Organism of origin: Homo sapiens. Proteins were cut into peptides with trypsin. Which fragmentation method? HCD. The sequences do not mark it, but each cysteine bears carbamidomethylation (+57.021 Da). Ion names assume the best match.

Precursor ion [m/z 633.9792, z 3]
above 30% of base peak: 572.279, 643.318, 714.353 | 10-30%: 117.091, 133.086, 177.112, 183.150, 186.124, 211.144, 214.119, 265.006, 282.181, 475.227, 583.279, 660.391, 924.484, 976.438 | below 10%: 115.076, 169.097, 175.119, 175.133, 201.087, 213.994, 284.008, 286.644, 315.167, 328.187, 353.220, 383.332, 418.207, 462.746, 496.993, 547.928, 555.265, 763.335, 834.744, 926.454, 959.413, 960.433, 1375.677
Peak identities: y_1 +R at 175.12, y_4 +GGE at 418.21, y_5 +G at 475.23, y_6 +P at 572.28, y_6(2+) at 286.64, y_7 +A at 643.32, y_8 +A at 714.35, y_10 +PL at 924.48, y_10(2+) at 462.75, b_2 +NV at 214.12, b_3 +T at 315.17, b_9 at 976.44, b_9-17 at 959.41, a_2 at 186.12, AP internal at 169.10, PL-28 internal at 183.15, AE internal at 201.09, PL internal at 211.14, PLA internal at 282.18, PLAA internal at 353.22
Shortlist:
- NVTPNSYAEPLAAPGGGER 99%
Molecular formula: C81H126N24O29
Precursor mass error: +1.8 ppm
Bond coverage: 9 of 18